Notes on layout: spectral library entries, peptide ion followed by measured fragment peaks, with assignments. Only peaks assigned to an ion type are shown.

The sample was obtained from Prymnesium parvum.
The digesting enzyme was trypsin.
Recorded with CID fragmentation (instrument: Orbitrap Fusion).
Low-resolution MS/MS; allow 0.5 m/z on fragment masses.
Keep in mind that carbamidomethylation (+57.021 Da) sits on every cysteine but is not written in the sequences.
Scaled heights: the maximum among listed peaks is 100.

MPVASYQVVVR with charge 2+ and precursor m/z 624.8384
201.1 11 a2
229.1 11 b2
274.2 20 y2
328.2 80 b3
371.2 13 a4
399.2 42 b4
472.2 16 y4
486.2 20 b5
600.5 46 y5
615.9 53 precursor-H2O²⁺
631.4 14 b6-H2O
649.3 19 b6
759.4 11 b7-H2O
763.5 41 y6
850.5 87 y7
851.4 55 y7 iso1
876.5 12 b8
921.5 100 y8
922.6 36 y8 iso1
1020.6 41 y9
1021.6 19 y9 iso1
1117.7 18 y10
Estimated confidence: near certain, 99%

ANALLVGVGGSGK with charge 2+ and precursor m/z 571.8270
187.2 14 y2-NH3
257.1 15 b3
370.2 28 b4
405.3 42 y5
466.3 21 b5-NH3
483.3 35 b5
504.3 16 y6
561.3 91 y7
562.8 100 precursor-H2O²⁺
565.4 60 b6-NH3
582.5 19 b6
660.5 41 y8
738.4 18 b8
773.4 41 y9
886.7 17 y10
957.5 15 y11
996.6 26 b12
Estimated confidence: near certain, 99%

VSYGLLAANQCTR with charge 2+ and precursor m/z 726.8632
436.3 10 y3
520.4 8 b5
564.3 7 y4
615.3 9 b6-H2O
633.3 7 b6
633.8 12 y11²⁺
678.4 20 y5
686.4 7 b7-H2O
704.4 14 b7
717.4 100 precursor-H2O²⁺
749.4 18 y6
775.4 7 b8
803.3 4 y7-NH3
820.3 32 y7
889.5 3 b9
933.4 21 y8
1017.6 5 b10
Estimated confidence: near certain, 99%

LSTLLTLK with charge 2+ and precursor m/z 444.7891
147.1 9 y1
173.1 12 a2
183.1 6 b2-H2O
201.2 31 b2
260.1 8 y2
335.8 29 y6-H2O²⁺
345.2 53 y6²⁺
361.3 10 y3
435.8 100 precursor-H2O²⁺
474.3 9 y4
587.5 9 y5
629.4 9 b6
688.5 54 y6
689.5 26 y6 iso1
775.5 12 y7
776.4 8 y7 iso1
Estimated confidence: near certain, 99%